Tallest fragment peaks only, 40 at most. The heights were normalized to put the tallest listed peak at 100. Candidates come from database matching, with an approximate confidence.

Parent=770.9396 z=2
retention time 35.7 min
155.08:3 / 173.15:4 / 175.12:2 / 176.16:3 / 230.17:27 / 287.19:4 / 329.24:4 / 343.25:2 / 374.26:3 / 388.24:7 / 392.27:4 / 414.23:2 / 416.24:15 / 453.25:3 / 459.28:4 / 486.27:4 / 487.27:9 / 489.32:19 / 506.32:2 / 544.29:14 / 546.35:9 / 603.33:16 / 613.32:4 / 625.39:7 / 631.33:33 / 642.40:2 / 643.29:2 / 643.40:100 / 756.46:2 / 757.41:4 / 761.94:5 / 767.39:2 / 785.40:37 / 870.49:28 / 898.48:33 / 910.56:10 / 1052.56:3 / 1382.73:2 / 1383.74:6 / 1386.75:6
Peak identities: 643.40 = y4 | 785.40 = b7 | 898.48 = b8 | 631.33 = b5 | 870.49 = a8 | 230.17 = intact tag | 489.32 = y2 | 603.33 = a5 | 416.24 = b2 | 544.29 = b4 | 910.56 = y7 | 487.27 = b3 | 546.35 = y3 | 625.39 = y4-H2O | 388.24 = a2 | 761.94 = precursor-H2O 2+ | 459.28 = a3 | 613.32 = b5-H2O | 287.19 = b1 | 757.41 = a7 | 1052.56 = b10 | 155.08 = internal PG | 767.39 = b7-H2O
Peptide matches:
* (tmt)-GEAGSPGIPGP(ox)K(tmt): 90%
PTMs: a TMT 6/10/11-plex tag on the N-terminus, oxidation on P11 and a TMT 6/10/11-plex tag on K12; Chemical formula: C62[13C]8H115N15[15N]2O21; Monoisotopic mass: 1539.8663 Da; Precursor mass error: -1.0 ppm; Share of listed intensity explained: 88%; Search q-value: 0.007; Precursor neutral mass: 1539.865 Da; Order not shown by the fragments: P6-G7, P11-K12

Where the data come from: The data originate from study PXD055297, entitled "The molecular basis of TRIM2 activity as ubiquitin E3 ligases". The study covers Homo sapiens and Mus musculus. Sample details: method: TMT isobaric labelling, high pH reversed-phase fractionation, nanoLC-MS/MS DDA; fraction: fraction 10. Proteolysis was carried out with trypsin. Ions fragmented via HCD.